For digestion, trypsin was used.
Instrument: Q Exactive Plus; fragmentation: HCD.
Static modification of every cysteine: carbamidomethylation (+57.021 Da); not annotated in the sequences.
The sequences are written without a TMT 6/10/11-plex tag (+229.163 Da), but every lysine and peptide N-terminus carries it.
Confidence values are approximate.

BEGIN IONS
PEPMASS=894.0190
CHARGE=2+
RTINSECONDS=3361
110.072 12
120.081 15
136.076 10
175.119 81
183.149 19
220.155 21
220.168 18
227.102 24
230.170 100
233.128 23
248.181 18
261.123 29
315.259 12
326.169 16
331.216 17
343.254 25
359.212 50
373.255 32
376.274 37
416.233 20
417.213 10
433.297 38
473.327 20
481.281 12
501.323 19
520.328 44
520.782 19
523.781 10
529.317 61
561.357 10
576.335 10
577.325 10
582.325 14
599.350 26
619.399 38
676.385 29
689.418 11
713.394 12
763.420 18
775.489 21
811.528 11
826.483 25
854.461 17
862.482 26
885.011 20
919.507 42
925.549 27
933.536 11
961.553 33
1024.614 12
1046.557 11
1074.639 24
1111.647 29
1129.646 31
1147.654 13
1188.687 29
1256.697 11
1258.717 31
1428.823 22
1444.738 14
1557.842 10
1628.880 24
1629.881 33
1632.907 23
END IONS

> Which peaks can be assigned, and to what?
- immonium F, 120.081
- y1, 175.119
- int. PE, 227.102
- whole tag, 230.170
- int. PEV, 326.169
- a1, 331.216
- b1, 359.212
- y3, 373.255
- b2, 416.233
- a3, 501.323
- b3, 529.317
- y5-NH3, 582.325
- y5, 599.350
- b4, 676.385
- y6, 713.394
- b5, 763.420
- y7, 826.483
- b6, 862.482
- prec-H2O++, 885.011
- y8, 925.549
- b7, 961.553
- y9, 1024.614
- b8, 1074.639
- y10, 1111.647
- b9, 1188.687
- y11, 1258.717
- y13, 1428.823

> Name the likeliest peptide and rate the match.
{"EGLFSVVLNPEVVR": "high"}